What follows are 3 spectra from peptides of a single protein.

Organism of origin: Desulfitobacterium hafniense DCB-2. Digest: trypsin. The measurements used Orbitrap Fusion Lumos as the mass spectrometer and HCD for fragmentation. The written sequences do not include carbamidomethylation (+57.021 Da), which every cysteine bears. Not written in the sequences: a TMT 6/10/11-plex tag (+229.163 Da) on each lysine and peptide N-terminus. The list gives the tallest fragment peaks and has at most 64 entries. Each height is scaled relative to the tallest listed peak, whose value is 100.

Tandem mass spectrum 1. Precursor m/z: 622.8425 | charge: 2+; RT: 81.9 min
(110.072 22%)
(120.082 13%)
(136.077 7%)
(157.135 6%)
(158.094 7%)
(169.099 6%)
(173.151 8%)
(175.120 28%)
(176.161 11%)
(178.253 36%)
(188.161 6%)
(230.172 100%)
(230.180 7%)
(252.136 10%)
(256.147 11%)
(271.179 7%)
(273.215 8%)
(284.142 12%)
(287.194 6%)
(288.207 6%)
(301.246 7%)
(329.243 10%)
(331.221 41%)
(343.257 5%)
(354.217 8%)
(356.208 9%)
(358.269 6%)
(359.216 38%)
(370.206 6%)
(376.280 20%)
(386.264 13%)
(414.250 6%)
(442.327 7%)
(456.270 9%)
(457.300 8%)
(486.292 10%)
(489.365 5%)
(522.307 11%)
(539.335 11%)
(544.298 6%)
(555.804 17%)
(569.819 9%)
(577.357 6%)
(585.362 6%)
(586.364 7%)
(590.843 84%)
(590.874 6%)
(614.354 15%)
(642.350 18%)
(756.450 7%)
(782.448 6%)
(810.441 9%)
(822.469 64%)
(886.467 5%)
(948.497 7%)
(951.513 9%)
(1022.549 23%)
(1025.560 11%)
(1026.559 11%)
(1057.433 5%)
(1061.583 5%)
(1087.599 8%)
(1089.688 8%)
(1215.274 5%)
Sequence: EPWPAM(ox)LR
Est. probability: 99%
Other possibilities: n/a
Fragment assignments:
- 230.17: whole tag
- 590.84: prec-CH4SO++
- 822.47: y7-CH4SO
- 331.22: a1
- 359.22: b1
- 175.12: y1
- 642.35: b3
- 614.35: a3
- 539.34: y5-CH4SO
- 810.44: b5
- 456.27: b2
- 271.18: y2-NH3
- 158.09: y1-NH3
- 782.45: a5
- 288.21: y2
- 886.47: y7

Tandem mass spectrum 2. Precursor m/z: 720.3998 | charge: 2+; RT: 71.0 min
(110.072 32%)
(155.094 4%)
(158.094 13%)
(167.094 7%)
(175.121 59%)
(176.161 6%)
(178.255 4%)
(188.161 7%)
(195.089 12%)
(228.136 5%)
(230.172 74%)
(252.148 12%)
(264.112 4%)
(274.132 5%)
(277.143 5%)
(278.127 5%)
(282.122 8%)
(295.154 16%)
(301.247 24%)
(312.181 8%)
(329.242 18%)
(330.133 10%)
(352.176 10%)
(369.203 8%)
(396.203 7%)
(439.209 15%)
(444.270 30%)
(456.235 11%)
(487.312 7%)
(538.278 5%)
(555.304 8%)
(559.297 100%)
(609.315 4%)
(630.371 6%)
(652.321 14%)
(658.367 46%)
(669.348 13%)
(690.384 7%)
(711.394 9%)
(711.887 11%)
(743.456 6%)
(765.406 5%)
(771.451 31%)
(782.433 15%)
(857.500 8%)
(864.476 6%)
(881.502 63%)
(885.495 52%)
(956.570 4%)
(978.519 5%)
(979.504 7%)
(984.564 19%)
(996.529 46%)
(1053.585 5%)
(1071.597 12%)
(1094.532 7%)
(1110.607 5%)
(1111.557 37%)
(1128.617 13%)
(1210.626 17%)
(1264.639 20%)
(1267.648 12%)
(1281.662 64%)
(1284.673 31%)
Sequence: VDDVINVSGHR
Est. probability: 99%
Other possibilities: n/a
Fragment assignments:
- 559.30: b3
- 230.17: whole tag
- 881.50: y8
- 175.12: y1
- 885.50: b6
- 658.37: b4
- 996.53: y9
- 1111.56: y10
- 110.07: Imm-H
- 771.45: b5
- 444.27: b2
- 301.25: a1
- 984.56: b7
- 329.24: b1
- 295.15: y2-NH3
- 439.21: y4-NH3
- 782.43: y7
- 652.32: y6-NH3
- 1128.62: b9
- 158.09: y1-NH3
- 669.35: y6
- 195.09: int. GH
- 1071.60: b8
- 456.24: y4
- 711.89: prec-NH3++
- 352.18: y3-NH3
- 330.13: int. DDV
- 711.39: prec-H2O++
- 555.30: y5
- 857.50: a6
- 282.12: int. SGH
- 369.20: y3
- 312.18: y2
- 979.50: y9-NH3
- 167.09: int. GH-CO
- 1094.53: y10-NH3
- 864.48: y8-NH3
- 743.46: a5
- 630.37: a4
- 1110.61: b9-H2O
- 538.28: y5-NH3
- 1053.59: b8-H2O
- 765.41: y7-NH3
- 228.14: int. IN
- 978.52: y9-H2O
- 956.57: a7
- 264.11: int. SGH-H2O

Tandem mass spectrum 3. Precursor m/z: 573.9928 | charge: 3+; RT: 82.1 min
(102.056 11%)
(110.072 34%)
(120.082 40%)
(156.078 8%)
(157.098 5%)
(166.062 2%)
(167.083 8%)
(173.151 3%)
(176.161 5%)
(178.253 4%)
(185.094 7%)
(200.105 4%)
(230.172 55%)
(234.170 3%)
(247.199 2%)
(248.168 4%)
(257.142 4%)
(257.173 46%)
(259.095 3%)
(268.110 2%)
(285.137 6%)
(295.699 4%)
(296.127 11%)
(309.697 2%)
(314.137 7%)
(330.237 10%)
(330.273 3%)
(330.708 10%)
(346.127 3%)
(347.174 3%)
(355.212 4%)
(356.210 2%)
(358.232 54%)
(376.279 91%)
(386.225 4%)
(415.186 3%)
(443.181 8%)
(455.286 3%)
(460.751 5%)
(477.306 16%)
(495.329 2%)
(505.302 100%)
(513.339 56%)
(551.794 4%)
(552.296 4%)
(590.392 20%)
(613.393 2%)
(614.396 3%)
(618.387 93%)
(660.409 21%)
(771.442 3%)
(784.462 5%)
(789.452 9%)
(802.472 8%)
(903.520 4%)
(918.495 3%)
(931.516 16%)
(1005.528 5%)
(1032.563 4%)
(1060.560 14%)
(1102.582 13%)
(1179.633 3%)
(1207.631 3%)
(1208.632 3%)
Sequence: QFIPSEEFHK
Est. probability: 99%
Other possibilities: n/a
Fragment assignments:
- 505.30: b2
- 618.39: b3
- 376.28: y1
- 513.34: y2
- 230.17: whole tag
- 358.23: b1
- 257.17: y2++
- 120.08: Imm-F
- 110.07: Imm-H
- 660.41: y3
- 590.39: a3
- 477.31: a2
- 931.52: b6
- 1060.56: b7
- 1102.58: y7
- 102.06: Imm-E
- 296.13: int. PSE-H2O
- 330.24: a1
- 330.71: y3++
- 789.45: y4
- 802.47: b5
- 443.18: int. PSEE
- 167.08: int. PS-H2O
- 185.09: int. PS
- 314.14: int. PSE
- 285.14: int. FH
- 784.46: b5-H2O
- 157.10: int. PS-CO
- 1005.53: y6
- 552.30: y7++ 13C
- 903.52: a6
- 1032.56: a7
- 386.23: y4-H2O++
- 257.14: int. FH-CO
- 551.79: y7++
- 346.13: int. SEE
- 1208.63: b8 13C
- 771.44: y4-H2O
- 918.50: y5
- 259.10: int. EE
- 1179.63: a8
- 1207.63: b8
- 495.33: y2-H2O

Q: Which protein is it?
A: Acetyl-coenzyme A synthetase (acsA, B8FTY5).

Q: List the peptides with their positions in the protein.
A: QFIPSEEFHK (15-24), EPWPAMLR (466-473), VDDVINVSGHR (514-524).

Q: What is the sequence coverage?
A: Out of 643 residues, 29; that is 5%.